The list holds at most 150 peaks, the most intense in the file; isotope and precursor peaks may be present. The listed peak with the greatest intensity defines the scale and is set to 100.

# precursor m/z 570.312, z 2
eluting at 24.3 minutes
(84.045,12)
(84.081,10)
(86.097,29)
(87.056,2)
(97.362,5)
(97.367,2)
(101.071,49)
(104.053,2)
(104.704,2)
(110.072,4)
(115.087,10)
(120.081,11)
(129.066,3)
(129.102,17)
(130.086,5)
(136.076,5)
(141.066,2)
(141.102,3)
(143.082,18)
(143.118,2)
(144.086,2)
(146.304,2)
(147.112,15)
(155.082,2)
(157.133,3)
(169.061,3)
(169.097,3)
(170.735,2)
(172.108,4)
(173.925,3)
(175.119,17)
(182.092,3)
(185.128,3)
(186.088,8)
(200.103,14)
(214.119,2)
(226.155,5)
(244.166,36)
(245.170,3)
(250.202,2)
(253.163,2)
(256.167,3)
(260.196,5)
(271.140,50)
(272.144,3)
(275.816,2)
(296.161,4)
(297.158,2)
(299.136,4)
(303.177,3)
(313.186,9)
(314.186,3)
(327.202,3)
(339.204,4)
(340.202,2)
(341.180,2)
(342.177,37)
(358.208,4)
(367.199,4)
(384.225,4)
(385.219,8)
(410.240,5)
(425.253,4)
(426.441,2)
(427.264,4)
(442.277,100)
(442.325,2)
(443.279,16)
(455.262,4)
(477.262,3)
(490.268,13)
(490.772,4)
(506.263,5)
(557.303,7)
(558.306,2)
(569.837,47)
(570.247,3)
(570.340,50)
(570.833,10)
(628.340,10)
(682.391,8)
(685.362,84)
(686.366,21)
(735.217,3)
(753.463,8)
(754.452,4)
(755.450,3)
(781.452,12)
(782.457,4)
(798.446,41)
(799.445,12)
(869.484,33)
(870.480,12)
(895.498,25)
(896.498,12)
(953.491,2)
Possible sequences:
1. AAQALGADPAVR: 0.99
Modifications: none | Elemental formula: C48H82N16O16 | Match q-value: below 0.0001 | Organism: Paracoccus denitrificans
Identified fragments: immonium Q-NH3 at 84.045; immonium L/I at 86.097; immonium Q at 101.071; a(2) at 115.087; internal GA at 129.066; internal PA-CO at 141.102; b(2) at 143.082; b(2) M+1 at 144.086; internal AL-CO at 157.133; internal PA at 169.097; internal AQ-CO at 172.108; y(1) at 175.119; internal AL at 185.128; internal AQ at 200.103; b(3) at 271.140; b(3) M+1 at 272.144; internal QAL at 313.186; b(4) at 342.177; internal AQAL at 384.225; y(4)-NH3 at 425.253; a(5) at 427.264; y(4) at 442.277; y(4) M+1 at 443.279; b(5) at 455.262; y(10)-H2O++ at 490.268; y(10)-H2O++ M+1 at 490.772; y(5) at 557.303; y(5) M+1 at 558.306; y(6) at 628.340; y(7) at 685.362; y(7) M+1 at 686.366; y(8) at 798.446; y(8) M+1 at 799.445; y(9) at 869.484; y(9) M+1 at 870.480
Probable second peptide in the scan: LRDPSLVNPK/2 at m/z 569.83, with y(1) at 147.112; y(2) at 244.166; y(3) at 358.208; b(3) at 385.219; b(6) at 682.391; b(7) at 781.452; b(8) at 895.498

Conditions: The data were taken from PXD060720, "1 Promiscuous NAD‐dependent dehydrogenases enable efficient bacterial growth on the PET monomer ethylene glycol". The sample comes from Paracoccus denitrificans SD1. Sample details: material: cells. Proteins were proteolysed with trypsin. These are HCD spectra acquired on Orbitrap Exploris 480.